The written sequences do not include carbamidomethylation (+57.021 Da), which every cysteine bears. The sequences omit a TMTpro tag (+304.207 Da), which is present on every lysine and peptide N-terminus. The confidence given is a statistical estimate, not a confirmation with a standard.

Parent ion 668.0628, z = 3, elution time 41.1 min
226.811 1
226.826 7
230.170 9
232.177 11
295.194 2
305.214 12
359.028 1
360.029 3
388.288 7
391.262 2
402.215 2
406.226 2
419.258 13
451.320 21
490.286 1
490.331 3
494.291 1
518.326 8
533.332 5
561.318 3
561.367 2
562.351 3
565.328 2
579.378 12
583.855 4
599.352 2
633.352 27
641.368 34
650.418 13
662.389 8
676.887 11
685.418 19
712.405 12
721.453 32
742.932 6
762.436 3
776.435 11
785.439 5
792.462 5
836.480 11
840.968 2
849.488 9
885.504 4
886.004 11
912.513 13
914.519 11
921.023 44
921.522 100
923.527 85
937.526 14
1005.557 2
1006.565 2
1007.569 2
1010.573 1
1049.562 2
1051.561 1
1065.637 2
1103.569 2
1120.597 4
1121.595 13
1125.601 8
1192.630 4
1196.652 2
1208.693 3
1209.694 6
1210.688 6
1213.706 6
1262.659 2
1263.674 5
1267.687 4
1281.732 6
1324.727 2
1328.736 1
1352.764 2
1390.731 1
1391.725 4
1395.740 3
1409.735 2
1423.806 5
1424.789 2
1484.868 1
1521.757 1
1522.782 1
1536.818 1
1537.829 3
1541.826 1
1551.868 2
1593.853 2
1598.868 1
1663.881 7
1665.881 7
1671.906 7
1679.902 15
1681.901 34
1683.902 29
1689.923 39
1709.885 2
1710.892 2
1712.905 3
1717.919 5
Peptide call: NVDKTDAAQK (confidence 99%)
Modified residues: only the fixed ones | Calculated monoisotopic mass: 2001.1676 Da | Intensity explained: 34% | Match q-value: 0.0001 | Residues whose order the peaks leave open: none
Fragment matches: 641.368: b6^2+; 721.453: y4; 633.352: b3; 451.320: y1; 685.418: y7^2+; 937.526: y6; 419.258: b1; 650.418: y3; 305.214: intact tag; 579.378: y2; 712.405: b8^2+; 676.887: b7^2+; 836.480: y5; 776.435: b9^2+; 662.389: prec-NH3^3+; 518.326: b2; 1281.732: b6; 742.932: y8^2+; 792.462: y9^2+; 533.332: b4^2+; 1423.806: b8; 583.855: b5^2+; 490.331: a2; 562.351: y2-NH3; 1551.868: b9; 391.262: a1; 1352.764: b7; 561.367: y2-H2O; 1484.868: y8

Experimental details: enzyme=trypsin. These spectra were measured on Orbitrap Fusion Lumos.